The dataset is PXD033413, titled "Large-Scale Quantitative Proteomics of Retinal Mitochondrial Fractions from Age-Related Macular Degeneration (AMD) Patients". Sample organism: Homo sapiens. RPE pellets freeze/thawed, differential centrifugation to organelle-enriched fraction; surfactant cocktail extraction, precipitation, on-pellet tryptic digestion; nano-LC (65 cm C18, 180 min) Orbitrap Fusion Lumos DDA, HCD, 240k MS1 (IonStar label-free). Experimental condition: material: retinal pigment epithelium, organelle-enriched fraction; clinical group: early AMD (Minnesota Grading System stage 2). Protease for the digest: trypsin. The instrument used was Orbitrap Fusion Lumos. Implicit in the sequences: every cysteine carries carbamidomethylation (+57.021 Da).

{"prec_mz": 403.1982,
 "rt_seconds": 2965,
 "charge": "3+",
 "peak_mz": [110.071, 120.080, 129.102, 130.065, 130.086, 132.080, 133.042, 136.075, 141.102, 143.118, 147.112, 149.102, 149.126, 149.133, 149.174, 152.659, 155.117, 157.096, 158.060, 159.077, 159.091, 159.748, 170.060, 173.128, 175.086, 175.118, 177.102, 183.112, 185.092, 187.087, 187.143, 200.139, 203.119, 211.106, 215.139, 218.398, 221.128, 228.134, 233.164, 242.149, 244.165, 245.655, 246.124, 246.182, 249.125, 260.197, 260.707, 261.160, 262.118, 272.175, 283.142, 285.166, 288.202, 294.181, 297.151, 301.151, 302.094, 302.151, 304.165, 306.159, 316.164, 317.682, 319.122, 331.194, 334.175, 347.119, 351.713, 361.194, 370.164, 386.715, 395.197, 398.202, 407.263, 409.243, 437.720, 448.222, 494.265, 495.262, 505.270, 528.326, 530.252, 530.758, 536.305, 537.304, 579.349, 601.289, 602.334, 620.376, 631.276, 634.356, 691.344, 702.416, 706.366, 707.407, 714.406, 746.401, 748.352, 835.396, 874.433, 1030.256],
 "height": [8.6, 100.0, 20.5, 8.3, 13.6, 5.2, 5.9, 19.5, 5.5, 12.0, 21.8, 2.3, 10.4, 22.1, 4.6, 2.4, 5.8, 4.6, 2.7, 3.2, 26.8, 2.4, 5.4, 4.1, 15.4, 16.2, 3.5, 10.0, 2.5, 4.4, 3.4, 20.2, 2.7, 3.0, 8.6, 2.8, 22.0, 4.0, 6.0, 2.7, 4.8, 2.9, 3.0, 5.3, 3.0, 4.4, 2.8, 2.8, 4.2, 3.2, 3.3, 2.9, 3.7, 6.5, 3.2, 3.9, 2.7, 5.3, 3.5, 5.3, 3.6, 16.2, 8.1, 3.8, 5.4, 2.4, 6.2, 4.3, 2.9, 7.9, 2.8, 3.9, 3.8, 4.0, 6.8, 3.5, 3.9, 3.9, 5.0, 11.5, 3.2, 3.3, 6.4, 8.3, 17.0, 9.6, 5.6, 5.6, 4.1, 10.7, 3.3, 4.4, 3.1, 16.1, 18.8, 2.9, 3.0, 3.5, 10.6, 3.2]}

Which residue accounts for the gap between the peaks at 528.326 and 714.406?
Subtraction gives 186.080, which matches the residue mass of tryptophan (W) (186.079).

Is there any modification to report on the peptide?
No, none to report.

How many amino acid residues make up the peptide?
Residue count: 8.

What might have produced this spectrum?
  FWCWQRPK [99%]

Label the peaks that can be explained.
y1+: 147.11
y2+: 244.17
y4+: 528.33
y5+: 714.41
y6+: 874.43
y6++: 437.72
y7++: 530.76
y1-H2O+: 129.10
y1-NH3+: 130.09
a2+: 306.16
internal CWQR: 631.28
imm(F): 120.08
imm(C(cam)): 133.04
imm(W): 159.09